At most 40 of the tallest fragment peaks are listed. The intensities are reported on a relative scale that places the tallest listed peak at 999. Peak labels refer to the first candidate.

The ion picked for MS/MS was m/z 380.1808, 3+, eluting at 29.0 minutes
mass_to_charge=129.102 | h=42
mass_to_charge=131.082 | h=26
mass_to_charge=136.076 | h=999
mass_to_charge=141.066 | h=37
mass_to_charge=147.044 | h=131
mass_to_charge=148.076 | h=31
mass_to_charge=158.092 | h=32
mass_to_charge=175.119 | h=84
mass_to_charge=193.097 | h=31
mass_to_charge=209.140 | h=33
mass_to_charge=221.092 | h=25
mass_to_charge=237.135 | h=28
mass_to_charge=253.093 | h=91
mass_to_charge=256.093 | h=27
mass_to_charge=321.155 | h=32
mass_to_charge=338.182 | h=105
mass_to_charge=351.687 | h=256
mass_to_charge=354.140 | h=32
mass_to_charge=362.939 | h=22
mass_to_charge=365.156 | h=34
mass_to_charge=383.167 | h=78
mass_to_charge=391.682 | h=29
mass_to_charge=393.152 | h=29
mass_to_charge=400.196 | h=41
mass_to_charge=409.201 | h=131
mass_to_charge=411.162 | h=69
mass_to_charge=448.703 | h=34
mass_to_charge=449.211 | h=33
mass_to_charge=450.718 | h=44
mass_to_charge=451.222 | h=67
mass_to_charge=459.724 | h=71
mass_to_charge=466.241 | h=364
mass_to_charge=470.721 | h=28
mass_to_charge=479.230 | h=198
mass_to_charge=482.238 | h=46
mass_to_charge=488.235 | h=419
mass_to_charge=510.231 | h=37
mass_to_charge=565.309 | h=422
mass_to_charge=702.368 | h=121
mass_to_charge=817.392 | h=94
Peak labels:
136.076 immonium Y
158.092 y1-NH3
175.119 y1
193.097 a2
209.140 internal HV-CO
221.092 b2
237.135 internal HV
253.093 internal DH
321.155 y2-NH3
338.182 y2
351.687 y5²⁺
354.140 internal TDH
400.196 y6-H2O²⁺
409.201 y6²⁺
411.162 internal GTDH
449.211 y3-NH3
450.718 y7-H2O²⁺
459.724 y7²⁺
466.241 y3
479.230 y8-H2O²⁺
488.235 y8²⁺
565.309 y4
702.368 y5
817.392 y6
Ranking:
#1 YGTDHVQYR (prob. 0.99)
Elemental formula: C50H71N15O16
Monoisotopic mass: 1137.5203 Da
Cleavages seen: 8 of 8
Protein match: Lysozyme (Lp19_1202, A0A165RVQ5)
Position in protein: 475-483
Observed mass: 1137.521 Da
Stretches of unproven order: none

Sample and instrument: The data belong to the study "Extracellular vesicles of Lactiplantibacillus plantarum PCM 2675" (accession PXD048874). Proteins were subjected to digestion with trypsin. Measured on Q Exactive HF.